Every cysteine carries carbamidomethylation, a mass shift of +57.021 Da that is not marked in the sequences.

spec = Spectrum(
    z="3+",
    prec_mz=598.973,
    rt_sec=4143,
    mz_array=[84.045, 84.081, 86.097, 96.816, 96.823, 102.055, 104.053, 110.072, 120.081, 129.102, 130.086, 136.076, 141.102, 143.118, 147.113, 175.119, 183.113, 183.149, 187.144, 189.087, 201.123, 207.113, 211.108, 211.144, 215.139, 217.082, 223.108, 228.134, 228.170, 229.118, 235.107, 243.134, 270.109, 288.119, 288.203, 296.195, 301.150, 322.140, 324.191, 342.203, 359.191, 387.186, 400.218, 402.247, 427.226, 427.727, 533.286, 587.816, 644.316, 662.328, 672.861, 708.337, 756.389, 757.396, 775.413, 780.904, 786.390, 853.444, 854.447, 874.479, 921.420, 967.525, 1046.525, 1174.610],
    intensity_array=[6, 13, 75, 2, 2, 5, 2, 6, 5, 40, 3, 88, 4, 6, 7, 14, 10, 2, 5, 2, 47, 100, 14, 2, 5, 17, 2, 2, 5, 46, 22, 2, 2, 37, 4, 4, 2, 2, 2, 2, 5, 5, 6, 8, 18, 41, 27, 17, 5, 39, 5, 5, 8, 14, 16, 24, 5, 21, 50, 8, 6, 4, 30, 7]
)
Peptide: AYSEAVKGDVLEMNIR
Chance of being right: 99%
Also possible: none found
Chemical formula: C77H127N21O26S
Explained intensity: 62%
Bond coverage: 12 of 15
Protein: Probable quinol monooxygenase YgiN (ygiN, P0ADU3)
Species: Escherichia coli
Marked peaks: 175.119 y1, 288.203 y2, 402.247 y3, 533.286 y4, 662.328 y5, 775.413 y6, 874.479 y7, 1046.525 y9, 587.816 y10++, 672.861 y12++, 780.904 y14++, 235.107 b2, 322.140 b3, 644.316 y5-H2O, 757.396 y6-H2O, 207.113 a2, 189.087 internal SE-CO, 215.139 internal LE-CO, 217.082 internal SE, 228.134 internal NI, 228.170 internal VK, 243.134 internal LE, 270.109 internal SEA-H2O, 288.119 internal SEA, 301.150 internal KGD, 324.191 internal VLE-H2O, 342.203 internal VLE, 387.186 internal SEAV, 400.218 internal VKGD, 84.045 immonium E-H2O, 84.081 immonium K-NH3, 86.097 immonium L/I, 102.055 immonium E, 104.053 immonium M, 136.076 immonium Y

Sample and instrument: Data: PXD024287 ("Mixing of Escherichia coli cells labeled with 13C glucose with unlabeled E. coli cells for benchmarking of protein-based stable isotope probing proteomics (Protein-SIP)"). The origin of the sample is Escherichia coli. Sample conditions: strain: K-12; material: cell pellet; medium: M9 minimal medium with glucose. Protein cleavage by trypsin. Fragmentation by HCD; spectra measured on Q Exactive Plus.